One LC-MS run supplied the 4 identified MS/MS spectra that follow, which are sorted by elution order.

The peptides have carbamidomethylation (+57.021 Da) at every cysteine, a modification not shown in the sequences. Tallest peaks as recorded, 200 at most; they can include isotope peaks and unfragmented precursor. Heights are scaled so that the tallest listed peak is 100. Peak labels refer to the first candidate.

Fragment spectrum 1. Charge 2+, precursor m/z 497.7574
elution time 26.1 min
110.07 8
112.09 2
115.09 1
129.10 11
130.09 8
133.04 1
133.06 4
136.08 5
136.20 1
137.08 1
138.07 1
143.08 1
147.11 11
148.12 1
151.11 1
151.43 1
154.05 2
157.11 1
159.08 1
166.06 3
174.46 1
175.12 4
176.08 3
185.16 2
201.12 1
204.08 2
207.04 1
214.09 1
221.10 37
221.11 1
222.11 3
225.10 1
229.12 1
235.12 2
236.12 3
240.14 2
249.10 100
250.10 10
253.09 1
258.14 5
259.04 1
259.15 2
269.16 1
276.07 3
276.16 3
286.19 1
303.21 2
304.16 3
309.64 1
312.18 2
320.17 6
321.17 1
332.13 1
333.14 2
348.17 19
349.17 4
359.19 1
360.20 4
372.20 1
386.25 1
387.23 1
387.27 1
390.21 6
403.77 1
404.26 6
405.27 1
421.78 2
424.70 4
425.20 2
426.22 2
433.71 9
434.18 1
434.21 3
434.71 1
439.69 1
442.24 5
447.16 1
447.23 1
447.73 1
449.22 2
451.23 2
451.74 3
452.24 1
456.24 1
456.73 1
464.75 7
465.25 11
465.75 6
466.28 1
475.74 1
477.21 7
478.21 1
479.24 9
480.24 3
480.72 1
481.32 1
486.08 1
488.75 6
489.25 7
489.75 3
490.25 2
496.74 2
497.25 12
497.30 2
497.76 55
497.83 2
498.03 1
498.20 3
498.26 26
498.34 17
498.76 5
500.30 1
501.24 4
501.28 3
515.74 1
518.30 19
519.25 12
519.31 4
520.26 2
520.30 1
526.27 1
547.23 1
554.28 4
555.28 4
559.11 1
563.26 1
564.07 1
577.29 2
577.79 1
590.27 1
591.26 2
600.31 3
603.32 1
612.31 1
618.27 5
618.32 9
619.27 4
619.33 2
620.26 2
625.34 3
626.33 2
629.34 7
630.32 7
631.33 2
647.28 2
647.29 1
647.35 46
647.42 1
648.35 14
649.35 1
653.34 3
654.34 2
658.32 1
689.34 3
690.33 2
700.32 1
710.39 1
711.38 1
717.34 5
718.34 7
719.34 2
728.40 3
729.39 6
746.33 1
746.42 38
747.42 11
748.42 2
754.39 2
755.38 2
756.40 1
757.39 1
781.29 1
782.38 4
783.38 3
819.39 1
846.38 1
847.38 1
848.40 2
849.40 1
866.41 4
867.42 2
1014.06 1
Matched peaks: 147.11 -> y1; 303.21 -> y2; 404.26 -> y3; 518.30 -> y4; 647.35 -> y5; 746.42 -> y6; 442.24 -> y7^2; 249.10 -> b2; 348.17 -> b3; 477.21 -> b4; 848.40 -> b7; 424.70 -> b7^2; 129.10 -> y1-H2O; 130.09 -> y1-NH3; 286.19 -> y2-NH3; 386.25 -> y3-H2O; 387.23 -> y3-NH3; 500.30 -> y4-H2O; 501.28 -> y4-NH3; 629.34 -> y5-H2O; 630.32 -> y5-NH3; 728.40 -> y6-H2O; 729.39 -> y6-NH3; 221.10 -> a2; 320.17 -> a3; 449.22 -> a4; 488.75 -> parent-H2O^2; 497.76 -> parent^2; 201.12 -> VE-CO internal; 229.12 -> VE internal; 372.20 -> NTR internal; 110.07 -> imm. H; 112.09 -> imm. R-NH3; 148.12 -> y1 isotope; 222.11 -> a2 isotope; 250.10 -> b2 isotope; 321.17 -> a3 isotope; 349.17 -> b3 isotope; 405.27 -> y3 isotope; 425.20 -> b7^2 isotope; 478.21 -> b4 isotope; 489.25 -> parent-H2O^2 isotope; 519.31 -> y4 isotope; 631.33 -> y5-NH3 isotope; 648.35 -> y5 isotope; 649.35 -> y5 2nd isotope; 747.42 -> y6 isotope; 748.42 -> y6 2nd isotope; 849.40 -> b7 isotope
Leading candidate: [Gln->pyro-Glu]-QHVENTRK
ID confidence: very strong, 99%
Competing matches: nothing close
Elemental formula: C41H67N15O14 | Precursor mass error: +1.1 ppm | Bonds covered: 7 of 7 | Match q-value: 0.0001 | Observed mass: 993.500 Da

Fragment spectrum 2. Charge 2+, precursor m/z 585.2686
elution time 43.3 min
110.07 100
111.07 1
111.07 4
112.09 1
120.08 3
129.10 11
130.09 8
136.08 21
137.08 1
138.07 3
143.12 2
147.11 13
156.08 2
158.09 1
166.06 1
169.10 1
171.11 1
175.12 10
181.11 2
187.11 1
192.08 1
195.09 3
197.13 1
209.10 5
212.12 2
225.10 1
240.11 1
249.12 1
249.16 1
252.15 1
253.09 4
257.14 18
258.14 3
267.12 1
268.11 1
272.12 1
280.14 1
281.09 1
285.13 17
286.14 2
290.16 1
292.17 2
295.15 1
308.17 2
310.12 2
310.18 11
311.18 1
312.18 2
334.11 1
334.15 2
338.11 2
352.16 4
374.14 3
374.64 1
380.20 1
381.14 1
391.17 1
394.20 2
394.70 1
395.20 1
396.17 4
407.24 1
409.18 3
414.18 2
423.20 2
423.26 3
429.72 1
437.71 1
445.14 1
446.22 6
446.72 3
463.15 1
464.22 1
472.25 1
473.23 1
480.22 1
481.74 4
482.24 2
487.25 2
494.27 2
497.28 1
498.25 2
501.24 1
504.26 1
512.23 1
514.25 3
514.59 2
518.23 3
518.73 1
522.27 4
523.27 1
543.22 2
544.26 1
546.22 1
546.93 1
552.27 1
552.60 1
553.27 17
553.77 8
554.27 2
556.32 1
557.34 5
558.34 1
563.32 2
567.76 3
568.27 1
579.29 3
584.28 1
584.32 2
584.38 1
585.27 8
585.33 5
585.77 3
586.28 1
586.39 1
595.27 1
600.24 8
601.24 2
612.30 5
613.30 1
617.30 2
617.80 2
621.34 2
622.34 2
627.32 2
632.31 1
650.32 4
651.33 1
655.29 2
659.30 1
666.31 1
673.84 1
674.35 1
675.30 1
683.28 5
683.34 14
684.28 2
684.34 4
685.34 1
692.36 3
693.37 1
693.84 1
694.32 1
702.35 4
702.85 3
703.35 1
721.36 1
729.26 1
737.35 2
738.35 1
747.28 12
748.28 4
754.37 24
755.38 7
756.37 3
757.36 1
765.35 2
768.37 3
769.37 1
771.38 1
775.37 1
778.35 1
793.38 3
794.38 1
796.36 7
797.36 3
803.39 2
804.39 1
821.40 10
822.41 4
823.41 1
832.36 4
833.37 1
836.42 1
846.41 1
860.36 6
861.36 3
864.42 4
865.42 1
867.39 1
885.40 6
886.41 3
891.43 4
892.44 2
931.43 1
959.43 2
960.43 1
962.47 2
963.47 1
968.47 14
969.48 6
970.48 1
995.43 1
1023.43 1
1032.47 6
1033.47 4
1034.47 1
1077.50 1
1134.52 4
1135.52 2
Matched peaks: 147.11 -> y1; 310.18 -> y2; 423.26 -> y3; 627.32 -> y5; 756.37 -> y6; 885.40 -> y7; 1032.47 -> y8; 285.13 -> b2; 414.18 -> b3; 543.22 -> b4; 600.24 -> b5; 747.28 -> b6; 374.14 -> b6^2; 860.36 -> b7; 1023.43 -> b8; 129.10 -> y1-H2O; 130.09 -> y1-NH3; 292.17 -> y2-H2O; 553.27 -> y4-NH3; 563.32 -> y5-CH4SO; 692.36 -> y6-CH4SO; 821.40 -> y7-CH4SO; 867.39 -> y7-H2O; 968.47 -> y8-CH4SO; 396.17 -> b3-H2O; 683.28 -> b6-CH4SO; 729.26 -> b6-H2O; 796.36 -> b7-CH4SO; 959.43 -> b8-CH4SO; 257.14 -> a2; 832.36 -> a7; 995.43 -> a8; 585.27 -> parent^2; 334.11 -> EGM[Oxidation] internal; 463.15 -> EEGM[Oxidation] internal; 110.07 -> imm. H; 120.08 -> imm. F; 136.08 -> imm. Y; 111.07 -> imm. H isotope; 137.08 -> imm. Y isotope; 258.14 -> a2 isotope; 286.14 -> b2 isotope; 311.18 -> y2 isotope; 374.64 -> b6^2 isotope; 554.27 -> y4-NH3 isotope; 585.77 -> parent^2 isotope; 586.28 -> parent^2 2nd isotope; 601.24 -> b5 isotope; 684.28 -> b6-CH4SO isotope; 748.28 -> b6 isotope; 797.36 -> b7-CH4SO isotope; 822.41 -> y7-CH4SO isotope; 823.41 -> y7-CH4SO 2nd isotope; 833.37 -> a7 isotope; 861.36 -> b7 isotope; 886.41 -> y7 isotope; 960.43 -> b8-CH4SO isotope; 969.48 -> y8-CH4SO isotope; 970.48 -> y8-CH4SO 2nd isotope; 1033.47 -> y8 isotope; 1034.47 -> y8 2nd isotope
Leading candidate: HFEEGM[Oxidation]LYK
ID confidence: very strong, 99%
Competing matches: nothing close
Elemental formula: C53H76N12O16S | Precursor mass error: +0.3 ppm | Bonds covered: 8 of 8 | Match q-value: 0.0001 | Observed mass: 1168.523 Da

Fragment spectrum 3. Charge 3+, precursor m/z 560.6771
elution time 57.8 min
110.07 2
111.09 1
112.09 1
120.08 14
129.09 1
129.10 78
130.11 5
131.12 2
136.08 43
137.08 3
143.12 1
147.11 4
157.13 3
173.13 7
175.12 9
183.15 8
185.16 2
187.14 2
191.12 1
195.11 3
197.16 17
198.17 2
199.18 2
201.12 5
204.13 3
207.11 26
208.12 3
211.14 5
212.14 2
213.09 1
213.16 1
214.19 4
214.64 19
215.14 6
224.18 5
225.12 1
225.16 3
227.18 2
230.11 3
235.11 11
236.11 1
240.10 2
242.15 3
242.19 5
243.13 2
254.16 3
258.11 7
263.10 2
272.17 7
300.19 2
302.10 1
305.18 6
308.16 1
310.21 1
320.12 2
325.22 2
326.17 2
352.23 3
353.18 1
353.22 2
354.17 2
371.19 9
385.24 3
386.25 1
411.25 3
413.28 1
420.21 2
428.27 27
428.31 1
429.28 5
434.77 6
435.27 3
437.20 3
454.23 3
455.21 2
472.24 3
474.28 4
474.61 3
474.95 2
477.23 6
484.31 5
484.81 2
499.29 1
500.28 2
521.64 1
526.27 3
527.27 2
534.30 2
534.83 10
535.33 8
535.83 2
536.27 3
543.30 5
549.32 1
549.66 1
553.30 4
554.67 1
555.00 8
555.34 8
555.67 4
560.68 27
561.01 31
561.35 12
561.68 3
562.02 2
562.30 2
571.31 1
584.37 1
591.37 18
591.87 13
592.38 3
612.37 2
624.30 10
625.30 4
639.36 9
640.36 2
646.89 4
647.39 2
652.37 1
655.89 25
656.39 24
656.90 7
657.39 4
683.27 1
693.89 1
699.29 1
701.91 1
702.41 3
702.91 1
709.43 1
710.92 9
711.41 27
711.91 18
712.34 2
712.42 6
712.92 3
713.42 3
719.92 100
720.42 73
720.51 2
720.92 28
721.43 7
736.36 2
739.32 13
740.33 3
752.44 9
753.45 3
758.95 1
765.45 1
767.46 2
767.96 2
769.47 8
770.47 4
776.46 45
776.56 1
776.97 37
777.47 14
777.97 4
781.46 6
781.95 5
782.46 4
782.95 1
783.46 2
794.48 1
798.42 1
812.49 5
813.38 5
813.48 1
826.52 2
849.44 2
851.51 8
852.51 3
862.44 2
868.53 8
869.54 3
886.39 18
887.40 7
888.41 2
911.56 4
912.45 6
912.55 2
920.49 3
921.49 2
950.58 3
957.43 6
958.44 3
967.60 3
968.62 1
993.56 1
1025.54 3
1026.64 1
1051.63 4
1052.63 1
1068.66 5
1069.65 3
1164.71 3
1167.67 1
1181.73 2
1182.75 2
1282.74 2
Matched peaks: 175.12 -> y1; 272.17 -> y2; 428.27 -> y3; 214.64 -> y3^2; 543.30 -> y4; 769.47 -> y6; 385.24 -> y6^2; 868.53 -> y7; 434.77 -> y7^2; 967.60 -> y8; 484.31 -> y8^2; 1068.66 -> y9; 534.83 -> y9^2; 1181.73 -> y10; 591.37 -> y10^2; 655.89 -> y11^2; 719.92 -> y12^2; 776.46 -> y13^2; 242.19 -> b2; 499.29 -> b4; 612.37 -> b5; 812.49 -> b7; 911.56 -> b8; 254.16 -> y2-H2O; 411.25 -> y3-NH3; 526.27 -> y4-NH3; 639.36 -> y5-NH3; 752.44 -> y6-NH3; 851.51 -> y7-NH3; 950.58 -> y8-NH3; 1051.63 -> y9-NH3; 1164.71 -> y10-NH3; 646.89 -> y11-H2O^2; 710.92 -> y12-H2O^2; 711.41 -> y12-NH3^2; 767.46 -> y13-H2O^2; 767.96 -> y13-NH3^2; 224.18 -> b2-H2O; 225.16 -> b2-NH3; 352.23 -> b3-H2O; 353.22 -> b3-NH3; 794.48 -> b7-H2O; 214.19 -> a2; 584.37 -> a5; 554.67 -> parent-H2O^3; 555.00 -> parent-NH3^3; 560.68 -> parent^3; 173.13 -> TV-CO internal; 185.16 -> VI-CO internal; 187.14 -> LT-CO internal; 199.18 -> IL-CO internal; 201.12 -> TV internal; 213.16 -> VI internal; 215.14 -> LT internal; 225.12 -> EL-H2O internal; 227.18 -> IL internal; 230.11 -> QE-CO internal; 240.10 -> QE-H2O internal; 242.15 -> IQ internal; 243.13 -> EL internal; 258.11 -> QE internal; 300.19 -> TVV internal; 353.18 -> IQE-H2O internal; 371.19 -> IQE internal; 413.28 -> LTVV internal; 472.24 -> QELT internal; 112.09 -> imm. R-NH3; 429.28 -> y3 isotope; 435.27 -> y7^2 isotope; 484.81 -> y8^2 isotope; 527.27 -> y4-NH3 isotope; 535.33 -> y9^2 isotope; 535.83 -> y9^2 2nd isotope; 555.34 -> parent-NH3^3 isotope; 555.67 -> parent-NH3^3 2nd isotope; 561.01 -> parent^3 isotope; 561.35 -> parent^3 2nd isotope; 561.68 -> parent^3 3rd isotope; 591.87 -> y10^2 isotope; 592.38 -> y10^2 2nd isotope; 640.36 -> y5-NH3 isotope; 647.39 -> y11-H2O^2 isotope; 656.39 -> y11^2 isotope; 656.90 -> y11^2 2nd isotope; 711.91 -> y12-NH3^2 isotope; 712.42 -> y12-NH3^2 2nd isotope; 712.92 -> y12-NH3^2 3rd isotope; 720.42 -> y12^2 isotope; 720.92 -> y12^2 2nd isotope; 721.43 -> y12^2 3rd isotope; 753.45 -> y6-NH3 isotope; 770.47 -> y6 isotope; 776.97 -> y13^2 isotope; 777.47 -> y13^2 2nd isotope; 777.97 -> y13^2 3rd isotope; 852.51 -> y7-NH3 isotope; 869.54 -> y7 isotope; 1052.63 -> y9-NH3 isotope; 1069.65 -> y9 isotope
Leading candidate: KIQELTVVILDRPR
ID confidence: very strong, 99%
Competing matches: nothing close
Elemental formula: C75H134N22O21 | Precursor mass error: +0.0 ppm | Bonds covered: 12 of 13 | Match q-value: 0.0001 | Observed mass: 1679.009 Da
Probably co-isolated: YAFDFGDTGK, charge 2, m/z 560.75; its peaks: 147.11 -> y1; 204.13 -> y2; 235.11 -> b2; 305.18 -> y3; 420.21 -> y4; 477.23 -> y5; 624.30 -> y6; 739.32 -> y7; 886.39 -> y8; 957.43 -> y9

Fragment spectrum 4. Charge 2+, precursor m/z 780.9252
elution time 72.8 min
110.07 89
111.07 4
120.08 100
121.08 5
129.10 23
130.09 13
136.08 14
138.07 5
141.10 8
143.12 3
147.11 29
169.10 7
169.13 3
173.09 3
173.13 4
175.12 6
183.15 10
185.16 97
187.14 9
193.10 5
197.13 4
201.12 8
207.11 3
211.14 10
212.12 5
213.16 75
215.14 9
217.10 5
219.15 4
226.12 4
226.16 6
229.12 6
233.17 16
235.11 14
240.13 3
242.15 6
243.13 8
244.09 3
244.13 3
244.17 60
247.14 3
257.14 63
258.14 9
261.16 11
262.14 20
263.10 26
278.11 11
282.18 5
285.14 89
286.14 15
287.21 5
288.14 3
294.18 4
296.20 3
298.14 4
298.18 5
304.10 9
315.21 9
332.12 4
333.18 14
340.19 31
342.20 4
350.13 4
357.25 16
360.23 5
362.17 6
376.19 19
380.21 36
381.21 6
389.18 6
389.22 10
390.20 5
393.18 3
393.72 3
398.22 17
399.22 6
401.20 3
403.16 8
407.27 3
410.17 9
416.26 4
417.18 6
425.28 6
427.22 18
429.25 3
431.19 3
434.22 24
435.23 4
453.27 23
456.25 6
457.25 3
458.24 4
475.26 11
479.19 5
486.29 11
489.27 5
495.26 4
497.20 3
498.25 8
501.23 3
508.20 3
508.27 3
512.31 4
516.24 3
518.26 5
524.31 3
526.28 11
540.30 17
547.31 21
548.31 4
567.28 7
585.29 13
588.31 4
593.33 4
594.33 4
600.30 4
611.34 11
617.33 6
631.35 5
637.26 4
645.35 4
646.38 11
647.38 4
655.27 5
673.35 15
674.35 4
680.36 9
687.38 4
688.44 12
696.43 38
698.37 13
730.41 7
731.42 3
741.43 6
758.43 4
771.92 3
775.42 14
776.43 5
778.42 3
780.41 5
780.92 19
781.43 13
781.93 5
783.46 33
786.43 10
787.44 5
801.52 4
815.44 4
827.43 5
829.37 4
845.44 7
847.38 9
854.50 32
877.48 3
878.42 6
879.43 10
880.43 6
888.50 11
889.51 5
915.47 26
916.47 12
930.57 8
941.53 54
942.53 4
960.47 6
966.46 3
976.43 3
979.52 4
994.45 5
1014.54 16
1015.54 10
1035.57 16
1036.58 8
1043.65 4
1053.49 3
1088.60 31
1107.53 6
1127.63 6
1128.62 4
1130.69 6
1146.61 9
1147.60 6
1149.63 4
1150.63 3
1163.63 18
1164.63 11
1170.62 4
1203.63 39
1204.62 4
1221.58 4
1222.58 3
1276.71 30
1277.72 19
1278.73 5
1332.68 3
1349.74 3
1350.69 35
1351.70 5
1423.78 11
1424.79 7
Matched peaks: 147.11 -> y1; 262.14 -> y2; 333.18 -> y3; 434.22 -> y4; 547.31 -> y5; 646.38 -> y6; 775.42 -> y7; 888.50 -> y8; 1035.57 -> y9; 1163.63 -> y10; 1276.71 -> y11; 1423.78 -> y12; 285.14 -> b2; 398.22 -> b3; 526.28 -> b4; 673.35 -> b5; 786.43 -> b6; 393.72 -> b6^2; 915.47 -> b7; 458.24 -> b7^2; 1014.54 -> b8; 1127.63 -> b9; 129.10 -> y1-H2O; 130.09 -> y1-NH3; 244.13 -> y2-H2O; 1146.61 -> y10-NH3; 380.21 -> b3-H2O; 257.14 -> a2; 645.35 -> a5; 758.43 -> a6; 771.92 -> parent-H2O^2; 780.92 -> parent^2; 342.20 -> IEV internal; 389.22 -> FIQ internal; 390.20 -> FIE internal; 401.20 -> LTAD internal; 489.27 -> FIEV internal; 518.26 -> QFIE internal; 110.07 -> imm. H; 120.08 -> imm. F; 111.07 -> imm. H isotope; 121.08 -> imm. F isotope; 258.14 -> a2 isotope; 286.14 -> b2 isotope; 381.21 -> b3-H2O isotope; 399.22 -> b3 isotope; 435.23 -> y4 isotope; 548.31 -> y5 isotope; 647.38 -> y6 isotope; 674.35 -> b5 isotope; 776.43 -> y7 isotope; 787.44 -> b6 isotope; 889.51 -> y8 isotope; 916.47 -> b7 isotope; 1015.54 -> b8 isotope; 1036.58 -> y9 isotope; 1128.62 -> b9 isotope; 1164.63 -> y10 isotope; 1277.72 -> y11 isotope; 1278.73 -> y11 2nd isotope; 1424.79 -> y12 isotope
Leading candidate: HFIQFIEVLTADK
ID confidence: very strong, 99%
Competing matches: nothing close
Elemental formula: C74H113N17O20 | Precursor mass error: +0.7 ppm | Bonds covered: 12 of 12 | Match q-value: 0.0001 | Observed mass: 1559.836 Da

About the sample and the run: Taxonomy: Dehalobacter restrictus. The protease here was trypsin. Which instrument and fragmentation? Orbitrap Exploris 480 and HCD.